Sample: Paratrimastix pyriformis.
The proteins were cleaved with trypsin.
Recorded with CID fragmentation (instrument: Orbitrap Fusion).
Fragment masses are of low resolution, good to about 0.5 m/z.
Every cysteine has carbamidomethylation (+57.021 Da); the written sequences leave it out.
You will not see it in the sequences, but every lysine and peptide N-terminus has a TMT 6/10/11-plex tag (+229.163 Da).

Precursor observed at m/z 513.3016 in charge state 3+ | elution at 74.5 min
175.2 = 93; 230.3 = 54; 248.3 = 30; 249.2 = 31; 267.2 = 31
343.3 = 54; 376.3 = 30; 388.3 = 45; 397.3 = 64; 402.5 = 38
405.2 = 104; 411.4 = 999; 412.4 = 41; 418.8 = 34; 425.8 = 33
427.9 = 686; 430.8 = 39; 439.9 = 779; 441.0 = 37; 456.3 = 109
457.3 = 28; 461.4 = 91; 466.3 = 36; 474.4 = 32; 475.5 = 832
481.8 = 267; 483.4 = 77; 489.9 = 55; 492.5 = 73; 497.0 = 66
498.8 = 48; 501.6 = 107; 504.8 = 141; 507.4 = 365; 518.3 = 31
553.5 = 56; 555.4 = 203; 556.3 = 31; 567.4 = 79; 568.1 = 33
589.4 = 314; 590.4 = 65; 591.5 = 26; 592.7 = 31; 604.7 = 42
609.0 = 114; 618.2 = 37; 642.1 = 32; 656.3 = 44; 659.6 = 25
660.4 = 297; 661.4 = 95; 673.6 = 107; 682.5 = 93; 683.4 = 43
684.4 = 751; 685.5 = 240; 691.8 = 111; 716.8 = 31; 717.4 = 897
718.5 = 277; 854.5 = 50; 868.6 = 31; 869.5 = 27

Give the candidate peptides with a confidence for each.
LLVEHGAALTER
P(correct): 0.99
Not ruled out: none in contention

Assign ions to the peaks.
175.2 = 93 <y_1>; 230.3 = 54 <none>; 248.3 = 30 <none>; 249.2 = 31 <none>; 267.2 = 31 <none>
343.3 = 54 <b_1>; 376.3 = 30 <none>; 388.3 = 45 <none>; 397.3 = 64 <none>; 402.5 = 38 <none>
405.2 = 104 <y_3>; 411.4 = 999 <b_5++>; 412.4 = 41 <none>; 418.8 = 34 <none>; 425.8 = 33 <none>
427.9 = 686 <y_8++>; 430.8 = 39 <none>; 439.9 = 779 <b_6++>; 441.0 = 37 <none>; 456.3 = 109 <b_2>
457.3 = 28 <b_2 isotope>; 461.4 = 91 <none>; 466.3 = 36 <none>; 474.4 = 32 <none>; 475.5 = 832 <b_7++>
481.8 = 267 <none>; 483.4 = 77 <none>; 489.9 = 55 <none>; 492.5 = 73 <none>; 497.0 = 66 <none>
498.8 = 48 <none>; 501.6 = 107 <none>; 504.8 = 141 <none>; 507.4 = 365 <precursor-H2O+++>; 518.3 = 31 <y_4>
553.5 = 56 <none>; 555.4 = 203 <b_3>; 556.3 = 31 <b_3 isotope>; 567.4 = 79 <b_9++>; 568.1 = 33 <none>
589.4 = 314 <y_5>; 590.4 = 65 <y_5 isotope>; 591.5 = 26 <none>; 592.7 = 31 <none>; 604.7 = 42 <none>
609.0 = 114 <b_10-H2O++>; 618.2 = 37 <none>; 642.1 = 32 <none>; 656.3 = 44 <none>; 659.6 = 25 <none>
660.4 = 297 <y_6>; 661.4 = 95 <y_6 isotope>; 673.6 = 107 <b_11-H2O++>; 682.5 = 93 <b_11++>; 683.4 = 43 <none>
684.4 = 751 <b_4>; 685.5 = 240 <b_4 isotope>; 691.8 = 111 <none>; 716.8 = 31 <none>; 717.4 = 897 <y_7>
718.5 = 277 <y_7 isotope>; 854.5 = 50 <y_8>; 868.6 = 31 <none>; 869.5 = 27 <none>

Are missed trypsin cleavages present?
No.

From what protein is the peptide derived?
B30.2/SPRY domain-containing protein (PAPYR_9781, A0ABQ8UBA0), residues 435 to 446.

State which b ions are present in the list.
b1, b2, b3, b4, b5, b6, b7, b9 and b11.

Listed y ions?
y1, y3, y4, y5, y6, y7 and y8.